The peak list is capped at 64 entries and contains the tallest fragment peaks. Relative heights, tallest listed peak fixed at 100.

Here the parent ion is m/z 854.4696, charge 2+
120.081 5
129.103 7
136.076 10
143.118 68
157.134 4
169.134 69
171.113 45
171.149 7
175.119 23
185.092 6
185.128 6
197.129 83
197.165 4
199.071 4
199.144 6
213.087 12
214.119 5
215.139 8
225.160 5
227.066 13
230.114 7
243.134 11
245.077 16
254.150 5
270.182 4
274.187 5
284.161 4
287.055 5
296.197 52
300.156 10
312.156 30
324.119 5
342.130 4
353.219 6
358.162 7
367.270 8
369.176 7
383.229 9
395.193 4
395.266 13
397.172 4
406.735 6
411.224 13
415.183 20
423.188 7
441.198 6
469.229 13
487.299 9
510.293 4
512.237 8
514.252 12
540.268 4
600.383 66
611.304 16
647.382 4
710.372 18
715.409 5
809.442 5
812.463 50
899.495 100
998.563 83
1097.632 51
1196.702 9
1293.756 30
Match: GLEDPVVVSPDLGGVVR - secure
Mods: none | Elemental formula: C75H126N20O25 | Calculated mass: 1706.9203 Da | Error: +2.5 ppm | Backbone bonds with an ion: 13 of 16 | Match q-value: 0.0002 | Protein match: Ribose-phosphate pyrophosphokinase (prs, A0A191W5I5) | Species: Vibrio anguillarum | Precursor neutral mass: 1706.925 Da | Residues the ladder does not order: G1-L2, G13-V15
Matched peaks: 143.118 [a2] | 169.134 [int(PV-CO)] | 171.113 [b2] | 171.149 [int(VV-CO)] | 175.119 [y1] | 185.092 [int(SP)] | 197.129 [int(PV)] | 199.144 [int(VV)] | 213.087 [int(DP)] | 214.119 [int(GGV)] | 215.139 [int(LE-CO)] | 227.066 [int(ED-H2O)] | 243.134 [int(LE)] | 245.077 [int(ED)] | 274.187 [y2] | 284.161 [int(VSP)] | 296.197 [int(PVV)] | 300.156 [b3] | 312.156 [int(DPV)] | 324.119 [int(EDP-H2O)] | 342.130 [int(EDP)] | 358.162 [int(LED)] | 383.229 [int(VVSP)] | 395.266 [int(PVVV)] | 397.172 [b4-H2O] | 406.735 [y8^2] | 411.224 [int(DPVV)] | 415.183 [b4] | 441.198 [int(EDPV)] | 487.299 [y5] | 512.237 [b5] | 600.383 [y6] | 611.304 [b6] | 647.382 [y13^2] | 710.372 [b7] | 715.409 [y7] | 809.442 [b8] | 812.463 [y8] | 899.495 [y9] | 998.563 [y10] | 1097.632 [y11] | 1196.702 [y12] | 1293.756 [y13]

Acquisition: Taxon: Vibrio anguillarum. The study examines how the fish pathogen Vibrio anguillarum adapts its proteome to conditions mimicking vibriosis: growth phase, oxidative stress, iron limitation and exposure to salmon serum (complement). Cell pellets and secretomes were profiled by label-free proteomics. Cultures in LB with 2% salt (LBs20) at 25°C harvested at several OD600 values or grown in M9va with salmon serum; pellet and secretome separated, bead homogenization, TCA precipitation, trypsin digestion, nanoLC-MS/MS on Ultimate 3000 with Q Exactive. The protein sample was treated with trypsin for digestion. The mass spectrometer used was Q Exactive, with HCD as the fragmentation method.